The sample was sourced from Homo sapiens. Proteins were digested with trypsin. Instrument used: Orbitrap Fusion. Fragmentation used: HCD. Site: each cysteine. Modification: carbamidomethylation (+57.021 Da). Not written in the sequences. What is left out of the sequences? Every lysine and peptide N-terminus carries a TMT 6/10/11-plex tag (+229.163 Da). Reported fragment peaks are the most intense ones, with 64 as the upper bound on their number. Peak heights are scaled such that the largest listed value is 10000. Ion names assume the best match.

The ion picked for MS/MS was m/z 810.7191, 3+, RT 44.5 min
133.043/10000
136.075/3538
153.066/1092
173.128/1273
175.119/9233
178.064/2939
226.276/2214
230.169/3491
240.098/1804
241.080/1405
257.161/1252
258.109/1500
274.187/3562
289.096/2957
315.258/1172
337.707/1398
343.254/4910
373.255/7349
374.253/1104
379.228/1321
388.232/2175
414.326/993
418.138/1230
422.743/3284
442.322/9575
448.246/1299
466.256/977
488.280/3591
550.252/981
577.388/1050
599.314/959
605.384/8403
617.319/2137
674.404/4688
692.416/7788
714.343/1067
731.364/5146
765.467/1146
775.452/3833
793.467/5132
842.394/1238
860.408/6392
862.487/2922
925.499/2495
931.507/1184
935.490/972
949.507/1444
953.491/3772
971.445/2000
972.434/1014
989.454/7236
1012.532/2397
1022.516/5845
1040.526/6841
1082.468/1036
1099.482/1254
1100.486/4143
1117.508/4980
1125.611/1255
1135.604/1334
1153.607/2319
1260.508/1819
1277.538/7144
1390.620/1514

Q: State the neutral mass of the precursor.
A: Result 2429.135 Da; calc: (m/z − 1.00728) × 3.

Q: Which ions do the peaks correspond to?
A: 133.043 = imm(C(cam)), 136.075 = imm(Y), 175.119 = y1, 230.169 = cleaved tag, 240.098 = internal QE-H2O, 257.161 = y2-NH3, 258.109 = internal QE, 274.187 = y2, 289.096 = internal CQ, 315.258 = a1, 343.254 = b1, 373.255 = y3, 414.326 = a2, 418.138 = internal CQE, 442.322 = b2, 488.280 = y4, 550.252 = y9-H2O²⁺, 577.388 = a3, 599.314 = y5-H2O, 605.384 = b3, 617.319 = y5, 674.404 = b4-H2O, 692.416 = b4, 714.343 = y6-NH3, 731.364 = y6, 765.467 = a5, 775.452 = b5-H2O, 793.467 = b5, 842.394 = y7-H2O, 860.408 = y7, 925.499 = a6, 935.490 = b6-H2O, 953.491 = b6, 971.445 = y8-H2O, 989.454 = y8, 1012.532 = a7, 1022.516 = b7-H2O, 1040.526 = b7, 1100.486 = y9-NH3, 1117.508 = y9, 1125.611 = a8, 1135.604 = b8-H2O, 1153.607 = b8, 1260.508 = y10-NH3, 1277.538 = y10, 1390.620 = y11

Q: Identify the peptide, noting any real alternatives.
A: LVYSTCSLCQEENEDVVR
P(correct): 99%

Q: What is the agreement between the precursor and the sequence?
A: By calculation the m/z is 810.7208, which means an error of -2.1 ppm.

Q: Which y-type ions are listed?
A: y1, y2, y3, y4, y5, y6, y7, y8, y9, y10 and y11.

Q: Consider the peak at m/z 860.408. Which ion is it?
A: The peak at m/z 860.408 is y7: the last 7 residues (ENEDVVR), charge 1+.

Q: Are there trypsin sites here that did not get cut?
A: No missed cleavages.